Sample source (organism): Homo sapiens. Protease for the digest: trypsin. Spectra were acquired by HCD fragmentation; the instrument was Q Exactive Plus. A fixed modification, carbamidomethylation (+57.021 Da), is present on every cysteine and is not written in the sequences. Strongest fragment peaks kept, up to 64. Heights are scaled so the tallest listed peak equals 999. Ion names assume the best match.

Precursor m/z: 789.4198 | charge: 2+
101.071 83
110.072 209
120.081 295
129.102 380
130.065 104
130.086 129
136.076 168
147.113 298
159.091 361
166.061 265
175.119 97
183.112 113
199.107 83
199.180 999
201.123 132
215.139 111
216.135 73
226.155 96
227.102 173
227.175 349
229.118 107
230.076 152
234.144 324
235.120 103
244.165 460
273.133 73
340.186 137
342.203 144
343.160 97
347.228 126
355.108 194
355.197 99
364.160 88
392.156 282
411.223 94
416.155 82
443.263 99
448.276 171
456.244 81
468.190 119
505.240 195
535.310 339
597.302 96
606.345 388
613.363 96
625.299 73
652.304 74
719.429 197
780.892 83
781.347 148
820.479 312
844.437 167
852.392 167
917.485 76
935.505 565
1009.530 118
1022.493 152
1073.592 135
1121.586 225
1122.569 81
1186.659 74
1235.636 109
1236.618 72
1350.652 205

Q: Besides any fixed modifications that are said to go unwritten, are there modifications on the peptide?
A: Yes, it bears formylation on the N-terminus.

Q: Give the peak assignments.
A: 147.11 [y1 +K], 244.17 [y2 +P], 443.26 [y4 +AQ], 613.36 [y6 +GI], 1073.59 [y10], 166.06 [b1 +[Formyl]-H], 392.16 [b3 +PE], 505.24 [b4 +L], 652.30 [b5 +F], 781.35 [b6 +E], 852.39 [b7 +A], 1022.49 [b9 +LG], 129.10 [y1-H2O], 130.09 [y1-NH3], 226.16 [y2-H2O], 355.20 [y3-NH3], 235.12 [a2], 364.16 [a3], 780.89 [prec-NH3++], 340.19 [internal PEL], 101.07 [immonium Q], 110.07 [immonium H], 120.08 [immonium F]

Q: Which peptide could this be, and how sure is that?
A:
#1 [Formyl]-HPELFEALGIAQPK (high)
Likely also present: LLDNWDTLASTLSK/2 at m/z 788.91, with 227.18 [b2], 234.14 [y2], 342.20 [b3], 347.23 [y3], 448.28 [y4], 456.24 [b4], 535.31 [y5], 606.35 [y6], 719.43 [y7], 820.48 [y8], 935.51 [y9], 1121.59 [y10], 1350.65 [y12]